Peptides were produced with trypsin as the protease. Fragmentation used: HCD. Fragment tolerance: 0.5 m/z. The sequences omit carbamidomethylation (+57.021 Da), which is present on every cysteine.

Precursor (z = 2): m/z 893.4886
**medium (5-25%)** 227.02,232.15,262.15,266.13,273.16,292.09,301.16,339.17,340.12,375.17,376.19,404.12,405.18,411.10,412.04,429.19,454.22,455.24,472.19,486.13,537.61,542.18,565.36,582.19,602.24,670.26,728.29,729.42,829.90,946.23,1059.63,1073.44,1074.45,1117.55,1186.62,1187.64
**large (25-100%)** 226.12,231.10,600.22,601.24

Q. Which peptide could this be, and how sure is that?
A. KHYQIAFNAIPQIDK
Posterior probability: 0.99

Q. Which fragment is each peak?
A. 262.15 y2, 266.13 b2, 375.17 y3, 376.19 y3 isotope, 411.10 b3-H2O, 429.19 b3, 486.13 y4-NH3, 600.22 y5, 601.24 y5 isotope, 670.26 b5, 829.90 y14^2, 1073.44 b9, 1186.62 b10

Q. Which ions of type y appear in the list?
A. y2, y3, y5 and y14.

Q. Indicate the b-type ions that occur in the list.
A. b2, b3, b5, b9 and b10.

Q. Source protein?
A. Aspartate-semialdehyde dehydrogenase (asd, Q04797), residues 195 to 209.